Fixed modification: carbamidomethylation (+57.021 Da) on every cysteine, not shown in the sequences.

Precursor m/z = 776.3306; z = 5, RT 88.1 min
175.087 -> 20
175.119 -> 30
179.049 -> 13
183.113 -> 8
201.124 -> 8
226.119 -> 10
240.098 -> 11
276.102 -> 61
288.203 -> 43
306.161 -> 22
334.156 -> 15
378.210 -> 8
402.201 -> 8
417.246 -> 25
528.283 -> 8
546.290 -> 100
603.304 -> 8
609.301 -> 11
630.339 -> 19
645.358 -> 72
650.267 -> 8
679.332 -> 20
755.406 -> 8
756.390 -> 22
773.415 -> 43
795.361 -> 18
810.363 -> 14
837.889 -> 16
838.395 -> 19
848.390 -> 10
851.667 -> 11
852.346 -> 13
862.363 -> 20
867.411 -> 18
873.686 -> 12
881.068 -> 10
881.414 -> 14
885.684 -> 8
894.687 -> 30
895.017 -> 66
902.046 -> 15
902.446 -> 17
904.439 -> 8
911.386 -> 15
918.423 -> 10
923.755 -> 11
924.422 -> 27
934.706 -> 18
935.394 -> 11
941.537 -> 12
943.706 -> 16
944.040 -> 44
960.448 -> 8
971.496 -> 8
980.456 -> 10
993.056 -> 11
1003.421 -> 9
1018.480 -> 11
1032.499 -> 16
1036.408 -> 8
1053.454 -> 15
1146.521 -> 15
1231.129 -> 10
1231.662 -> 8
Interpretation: SAKDS(ph)DDEEEVVHVDRDHFM(ox)DEFFEQVEEIR (0.80) or S(ph)AKDSDDEEEVVHVDRDHFM(ox)DEFFEQVEEIR (0.10)
Same sequence; the site is what is uncertain.
Peak identities (first sequence):
175.119	y1
288.203	y2
417.246	y3
546.290	y4
645.358	y5
773.415	y6
402.201	b4
851.667	b21(3+)
894.687	b22(3+)
943.706	b23(3+)
528.283	y4-H2O
755.406	y6-H2O
756.390	y6-NH3
378.210	y6-H2O(2+)
1032.499	y8-NH3
895.017	b22(3+) 13C
944.040	b23(3+) 13C

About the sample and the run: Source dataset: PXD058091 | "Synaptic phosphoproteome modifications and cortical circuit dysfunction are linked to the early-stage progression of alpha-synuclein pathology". Species sampled: Mus musculus. Experimental condition: strain: C57; material: sensorimotor cortex homogenate; treatment: monomeric alpha-synuclein (control); time: 3 months post-injection; extract: phosphopeptide enrichment (PolyMAC). The digestion used trypsin. Measured on Orbitrap Fusion Lumos (HCD).